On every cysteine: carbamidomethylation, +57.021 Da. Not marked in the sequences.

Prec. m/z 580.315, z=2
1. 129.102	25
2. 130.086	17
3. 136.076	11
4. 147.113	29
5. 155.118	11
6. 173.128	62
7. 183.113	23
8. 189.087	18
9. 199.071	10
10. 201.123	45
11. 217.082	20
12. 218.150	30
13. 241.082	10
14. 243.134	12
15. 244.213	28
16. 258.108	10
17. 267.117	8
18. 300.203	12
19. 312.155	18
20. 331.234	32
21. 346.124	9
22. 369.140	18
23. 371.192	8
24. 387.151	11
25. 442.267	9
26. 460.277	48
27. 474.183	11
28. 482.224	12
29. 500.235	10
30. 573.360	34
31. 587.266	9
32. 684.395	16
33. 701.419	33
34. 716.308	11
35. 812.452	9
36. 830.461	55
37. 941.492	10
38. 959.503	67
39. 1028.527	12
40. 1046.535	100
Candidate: LSEEQIELAK
Probability: 0.99
Modifications: none
Chemical formula: C50H86N12O19
Cleavages seen: 9 of 9
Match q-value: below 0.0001
Source protein: Uncharacterized protein (EHI_083620, C4M946)
Location: 1010-1019
Organism: Entamoeba histolytica
Matched peaks: 147.113: y1 | 218.150: y2 | 331.234: y3 | 460.277: y4 | 573.360: y5 | 701.419: y6 | 830.461: y7 | 959.503: y8 | 1046.535: y9 | 201.123: b2 | 587.266: b5 | 129.102: y1-H2O | 130.086: y1-NH3 | 442.267: y4-H2O | 684.395: y6-NH3 | 812.452: y7-H2O | 941.492: y8-H2O | 1028.527: y9-H2O | 183.113: b2-H2O | 312.155: b3-H2O | 173.128: a2 | 189.087: internal SE-CO | 199.071: internal SE-H2O | 217.082: internal SE | 243.134: internal IE | 258.108: internal EQ | 346.124: internal SEE | 369.140: internal EEQ-H2O | 371.192: internal EQI | 387.151: internal EEQ | 474.183: internal SEEQ | 500.235: internal EEQI

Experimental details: Sampled organism(s): Entamoeba histolytica HM-1:IMSS. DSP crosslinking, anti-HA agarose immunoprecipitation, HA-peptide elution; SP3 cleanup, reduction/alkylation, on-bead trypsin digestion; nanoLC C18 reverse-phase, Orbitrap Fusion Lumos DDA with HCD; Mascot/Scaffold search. Recorded for this sample: strain: HM-1:IMSS; material: trophozoites; genotype: HA-EhRacM overexpression; treatment: DSP crosslinking; medium: BIS medium; extract: anti-HA co-immunoprecipitation eluate. The proteins were cleaved with trypsin. Instrument | Orbitrap Fusion Lumos.